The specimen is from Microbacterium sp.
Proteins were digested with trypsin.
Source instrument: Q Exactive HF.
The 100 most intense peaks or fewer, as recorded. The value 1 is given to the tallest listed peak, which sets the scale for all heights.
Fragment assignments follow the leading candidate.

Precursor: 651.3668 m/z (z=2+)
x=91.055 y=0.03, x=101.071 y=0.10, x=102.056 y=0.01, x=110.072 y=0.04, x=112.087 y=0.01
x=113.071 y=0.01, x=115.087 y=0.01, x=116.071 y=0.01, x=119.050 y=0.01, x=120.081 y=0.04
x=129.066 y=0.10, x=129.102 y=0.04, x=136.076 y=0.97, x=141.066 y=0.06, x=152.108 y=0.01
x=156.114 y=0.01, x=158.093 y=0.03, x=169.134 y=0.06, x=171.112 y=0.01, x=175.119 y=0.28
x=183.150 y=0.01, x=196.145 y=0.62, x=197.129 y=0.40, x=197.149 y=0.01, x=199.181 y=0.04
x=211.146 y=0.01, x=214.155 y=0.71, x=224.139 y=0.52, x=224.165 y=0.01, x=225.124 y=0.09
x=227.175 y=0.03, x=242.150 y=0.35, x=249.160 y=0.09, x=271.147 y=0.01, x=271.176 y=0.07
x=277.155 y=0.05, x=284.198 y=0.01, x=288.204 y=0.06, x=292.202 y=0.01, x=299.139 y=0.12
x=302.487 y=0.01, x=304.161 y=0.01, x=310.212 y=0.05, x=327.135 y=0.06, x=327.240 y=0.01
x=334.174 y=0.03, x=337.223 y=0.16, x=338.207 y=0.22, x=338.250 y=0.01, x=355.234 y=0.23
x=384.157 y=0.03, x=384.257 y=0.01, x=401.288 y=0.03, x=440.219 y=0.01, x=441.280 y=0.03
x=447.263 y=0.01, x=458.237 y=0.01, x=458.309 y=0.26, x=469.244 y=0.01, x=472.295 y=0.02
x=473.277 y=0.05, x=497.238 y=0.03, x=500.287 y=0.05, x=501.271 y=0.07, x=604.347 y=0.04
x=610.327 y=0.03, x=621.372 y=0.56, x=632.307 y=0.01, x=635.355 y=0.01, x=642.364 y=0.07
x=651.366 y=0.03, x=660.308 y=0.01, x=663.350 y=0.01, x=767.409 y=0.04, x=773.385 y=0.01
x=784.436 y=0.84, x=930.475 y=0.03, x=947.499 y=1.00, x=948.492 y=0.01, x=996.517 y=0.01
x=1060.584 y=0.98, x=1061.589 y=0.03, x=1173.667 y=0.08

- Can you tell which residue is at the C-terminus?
  Arginine, written R.

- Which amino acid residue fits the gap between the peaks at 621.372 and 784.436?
  The residue mass of tyrosine (Y) is 163.063, which matches the gap of 163.064.

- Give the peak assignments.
  175.119 y1 +R | 288.204 y2 +L | 401.288 y3 +L | 458.309 y4 +G | 621.372 y5 +Y | 784.436 y6 +Y | 947.499 y7 +Y | 1060.584 y8 +L | 1173.667 y9 +L | 242.150 b2 +QL | 355.234 b3 +L | 158.093 y1-NH3 | 271.176 y2-NH3 | 384.257 y3-NH3 | 441.280 y4-NH3 | 604.347 y5-NH3 | 767.409 y6-NH3 | 930.475 y7-NH3 | 224.139 b2-H2O | 225.124 b2-NH3 | 337.223 b3-H2O | 338.207 b3-NH3 | 500.287 b4-H2O | 501.271 b4-NH3 | 663.350 b5-H2O | 996.517 b8-H2O | 101.071 a1 | 214.155 a2 | 327.240 a3 | 642.364 prec-H2O^2 | 651.366 prec^2 | 171.112 int. GL | 199.181 int. LL-CO | 227.175 int. LL | 249.160 int. LY-CO | 277.155 int. LY | 284.198 int. GLL | 299.139 int. YY-CO | 327.135 int. YY | 334.174 int. YGL | 384.157 int. YYG | 440.219 int. LYY | 447.263 int. YGLL | 497.238 int. YYGL | 112.087 Imm-R-NH3 | 136.076 Imm-Y | 1061.589 y8+i

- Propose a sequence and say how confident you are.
  1. QLLYYYGLLR [99%]

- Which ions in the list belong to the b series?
  b2 and b3.

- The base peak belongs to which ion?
  Assignment for m/z 947.499: y7, i.e. the last 7 residues (YYYGLLR), charge 1+.

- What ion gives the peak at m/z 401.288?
  m/z 401.288: y3, the last 3 residues (LLR), charge 1+.